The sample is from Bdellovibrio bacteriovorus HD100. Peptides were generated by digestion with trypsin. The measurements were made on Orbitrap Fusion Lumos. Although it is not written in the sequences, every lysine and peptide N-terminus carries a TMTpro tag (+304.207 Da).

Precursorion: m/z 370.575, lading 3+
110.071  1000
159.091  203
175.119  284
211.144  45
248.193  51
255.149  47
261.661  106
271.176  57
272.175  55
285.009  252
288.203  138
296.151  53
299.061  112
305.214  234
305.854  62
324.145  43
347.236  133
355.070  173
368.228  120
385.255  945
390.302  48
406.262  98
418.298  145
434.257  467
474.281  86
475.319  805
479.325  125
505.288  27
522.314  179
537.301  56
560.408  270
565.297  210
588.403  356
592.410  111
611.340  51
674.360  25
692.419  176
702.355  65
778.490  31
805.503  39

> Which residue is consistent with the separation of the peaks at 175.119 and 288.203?
The gap equals 113.084 and corresponds to leucine or isoleucine (L/I), which has a residue mass of 113.084.

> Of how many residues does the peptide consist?
7 residues in total.

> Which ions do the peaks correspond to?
[(110.071, "imm. H"), (175.119, "y_1"), (211.144, "PL internal"), (261.661, "y_4^2"), (271.176, "y_2-NH3"), (288.203, "y_2"), (305.214, "intact tag"), (368.228, "y_3-NH3"), (385.255, "y_3"), (390.302, "a_1"), (418.298, "b_1"), (475.319, "b_2"), (505.288, "y_4-NH3"), (522.314, "y_4"), (560.408, "a_3"), (588.403, "b_3"), (692.419, "y_6")]

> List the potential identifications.
LGIHPLR
Match probability: 99%

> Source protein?
Aspartate carbamoyltransferase (pyrB, Q6MPJ8), residues 67 to 73.